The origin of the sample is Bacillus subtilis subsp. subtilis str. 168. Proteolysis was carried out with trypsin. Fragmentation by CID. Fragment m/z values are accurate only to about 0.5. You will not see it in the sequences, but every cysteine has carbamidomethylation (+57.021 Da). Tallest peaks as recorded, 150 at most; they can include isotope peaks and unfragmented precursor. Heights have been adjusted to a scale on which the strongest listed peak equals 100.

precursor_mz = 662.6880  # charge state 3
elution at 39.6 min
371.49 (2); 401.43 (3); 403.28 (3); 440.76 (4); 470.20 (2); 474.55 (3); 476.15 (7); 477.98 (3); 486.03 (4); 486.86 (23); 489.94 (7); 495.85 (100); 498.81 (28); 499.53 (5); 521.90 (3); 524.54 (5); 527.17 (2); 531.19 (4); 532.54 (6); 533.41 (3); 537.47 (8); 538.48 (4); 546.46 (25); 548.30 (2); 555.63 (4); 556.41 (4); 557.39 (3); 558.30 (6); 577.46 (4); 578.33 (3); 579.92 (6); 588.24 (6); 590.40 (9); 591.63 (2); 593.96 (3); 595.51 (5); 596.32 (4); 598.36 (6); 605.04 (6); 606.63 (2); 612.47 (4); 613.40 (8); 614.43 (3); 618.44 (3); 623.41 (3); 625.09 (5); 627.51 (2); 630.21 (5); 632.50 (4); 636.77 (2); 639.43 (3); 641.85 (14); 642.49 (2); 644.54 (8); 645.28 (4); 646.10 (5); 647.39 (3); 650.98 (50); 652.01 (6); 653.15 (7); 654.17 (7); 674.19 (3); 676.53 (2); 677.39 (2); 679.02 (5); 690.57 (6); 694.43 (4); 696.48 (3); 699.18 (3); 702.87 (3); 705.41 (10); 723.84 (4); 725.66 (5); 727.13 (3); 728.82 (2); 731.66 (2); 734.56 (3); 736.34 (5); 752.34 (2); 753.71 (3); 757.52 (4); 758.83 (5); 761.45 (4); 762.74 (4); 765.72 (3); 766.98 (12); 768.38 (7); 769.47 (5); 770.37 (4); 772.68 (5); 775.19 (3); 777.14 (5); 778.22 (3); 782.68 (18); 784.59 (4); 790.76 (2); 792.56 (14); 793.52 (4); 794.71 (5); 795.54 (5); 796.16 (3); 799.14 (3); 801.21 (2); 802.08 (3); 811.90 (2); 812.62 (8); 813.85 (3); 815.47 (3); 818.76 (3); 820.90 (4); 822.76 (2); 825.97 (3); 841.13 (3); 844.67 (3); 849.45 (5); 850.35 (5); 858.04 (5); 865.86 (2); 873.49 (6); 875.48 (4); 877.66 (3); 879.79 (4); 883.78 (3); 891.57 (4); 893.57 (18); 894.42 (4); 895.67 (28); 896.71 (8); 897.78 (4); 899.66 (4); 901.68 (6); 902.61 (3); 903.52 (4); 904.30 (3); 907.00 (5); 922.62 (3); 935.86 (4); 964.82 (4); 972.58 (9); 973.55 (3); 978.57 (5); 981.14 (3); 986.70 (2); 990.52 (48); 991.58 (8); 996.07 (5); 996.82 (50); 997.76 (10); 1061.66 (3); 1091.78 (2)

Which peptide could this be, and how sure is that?
AILKADLGLTPTSDGNMIR (prob. 99%)

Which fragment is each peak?
| m/z | ion |
|---|---|
| 486.86 | y9-18^2 |
| 495.85 | y9^2 |
| 498.81 | b10^2 |
| 537.47 | y10-18^2 |
| 546.46 | y10^2 |
| 590.40 | y5 |
| 612.47 | b6 |
| 641.85 | b13^2 |
| 705.41 | y6 |
| 782.68 | b8 |
| 792.56 | y7 |
| 793.52 | y7 iso1 |
| 893.57 | y8 |
| 894.42 | y8 iso1 |
| 895.67 | b9 |
| 896.71 | b9 iso1 |
| 972.58 | y9-18 |
| 973.55 | y9-18 iso1 |
| 990.52 | y9 |
| 991.58 | y9 iso1 |
| 996.82 | b10 |
| 997.76 | b10 iso1 |

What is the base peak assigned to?
The ion observed at m/z 495.85 is y9^2. It represents the last 9 residues (PTSDGNMIR), charge 2+.

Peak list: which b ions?
b6, b8, b9, b10 and b13.

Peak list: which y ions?
y5, y6, y7, y8, y9 and y10.

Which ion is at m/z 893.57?
The identity of the m/z 893.57 peak is y8: the last 8 residues (TSDGNMIR), charge 1+.